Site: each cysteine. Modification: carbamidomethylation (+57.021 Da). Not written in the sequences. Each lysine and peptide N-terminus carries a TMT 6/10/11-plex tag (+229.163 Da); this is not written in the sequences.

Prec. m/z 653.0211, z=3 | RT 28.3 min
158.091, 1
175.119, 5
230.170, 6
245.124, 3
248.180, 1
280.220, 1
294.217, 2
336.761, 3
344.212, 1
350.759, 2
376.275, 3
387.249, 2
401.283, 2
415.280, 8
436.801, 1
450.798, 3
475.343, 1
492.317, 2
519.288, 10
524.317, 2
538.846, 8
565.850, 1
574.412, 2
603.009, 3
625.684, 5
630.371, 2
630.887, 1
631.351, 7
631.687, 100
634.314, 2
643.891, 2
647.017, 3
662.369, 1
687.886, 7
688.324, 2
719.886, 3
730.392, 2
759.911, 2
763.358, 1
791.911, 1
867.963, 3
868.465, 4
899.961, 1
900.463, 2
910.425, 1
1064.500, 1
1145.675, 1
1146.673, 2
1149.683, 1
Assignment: KIEAM[Oxidation]FEDGSISR 99%
Mods: oxidation on M5 | Theoretical neutral mass: 1956.0392 Da | Precursor mass error: +1.2 ppm | Matched intensity: 67% | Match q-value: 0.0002 | Protein: Small ribosomal subunit protein uS2 (rpsB, A0A6P1ZKW0) | Taxon: Oceanidesulfovibrio marinus | Precursor neutral mass: 1956.041 Da | Stretches of unproven order: G9-S10, I11-S12
Interpreted peaks: p-64^3 at 631.69 | y(5) at 519.29 | b(3)^2 at 415.28 | intact tag at 230.17 | y(1) at 175.12 | b(4)^2 at 450.80 | p-18^3 at 647.02 | b(8)^2 at 719.89 | y(2)-17 at 245.12 | y(6) at 634.31 | b(1)^2 at 294.22 | b(5)^2 at 524.32 | b(2)^2 at 350.76 | y(8) at 910.43 | y(1)-17 at 158.09 | y(10)-64 at 1064.50 | y(7) at 763.36 | b(7)^2 at 662.37 | b(10)^2 at 791.91

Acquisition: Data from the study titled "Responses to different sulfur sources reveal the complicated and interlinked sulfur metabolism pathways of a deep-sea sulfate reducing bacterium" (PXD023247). Origin (species): Oceanidesulfovibrio marinus. Peptides were produced with trypsin as the protease. Instrument: Q Exactive Plus; fragmentation: HCD.